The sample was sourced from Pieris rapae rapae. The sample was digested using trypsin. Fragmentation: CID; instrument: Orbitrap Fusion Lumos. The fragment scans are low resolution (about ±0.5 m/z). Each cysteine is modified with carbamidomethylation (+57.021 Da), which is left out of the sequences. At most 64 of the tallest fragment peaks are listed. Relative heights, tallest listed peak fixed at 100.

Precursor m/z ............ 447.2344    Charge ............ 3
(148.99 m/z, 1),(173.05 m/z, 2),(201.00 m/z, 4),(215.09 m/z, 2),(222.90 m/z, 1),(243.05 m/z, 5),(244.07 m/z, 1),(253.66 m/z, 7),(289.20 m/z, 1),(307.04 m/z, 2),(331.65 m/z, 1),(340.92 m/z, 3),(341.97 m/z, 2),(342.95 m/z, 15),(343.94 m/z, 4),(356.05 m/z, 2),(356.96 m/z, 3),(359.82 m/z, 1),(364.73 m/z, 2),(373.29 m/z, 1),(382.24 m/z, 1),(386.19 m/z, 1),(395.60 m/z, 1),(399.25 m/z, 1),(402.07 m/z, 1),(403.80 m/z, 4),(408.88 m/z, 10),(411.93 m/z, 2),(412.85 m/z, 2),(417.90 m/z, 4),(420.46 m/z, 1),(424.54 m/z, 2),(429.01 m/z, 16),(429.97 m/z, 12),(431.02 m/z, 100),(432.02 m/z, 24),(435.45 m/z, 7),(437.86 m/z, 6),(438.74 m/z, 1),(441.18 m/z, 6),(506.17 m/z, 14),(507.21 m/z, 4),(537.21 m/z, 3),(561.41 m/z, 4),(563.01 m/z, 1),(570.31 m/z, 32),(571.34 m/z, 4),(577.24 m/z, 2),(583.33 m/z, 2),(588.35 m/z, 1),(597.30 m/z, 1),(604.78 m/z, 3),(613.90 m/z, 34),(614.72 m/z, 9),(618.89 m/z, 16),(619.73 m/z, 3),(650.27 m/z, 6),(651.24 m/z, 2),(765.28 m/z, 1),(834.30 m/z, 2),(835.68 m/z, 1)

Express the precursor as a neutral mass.
(m/z − 1.00728) × 3 = 1338.681 Da.

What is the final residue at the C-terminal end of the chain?
It is lysine (K).

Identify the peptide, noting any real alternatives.
LSGKFETAPFDK
Reliability: 99%
Other possibilities: none in contention

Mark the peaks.
y4 506.17
y4++ 253.66
y10++ 570.31
y11++ +S 613.90
b2 +LS 201.00
b8++ 417.90
b8-H2O++ or y3 408.88
y4 iso1 507.21

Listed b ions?
b2 and b8.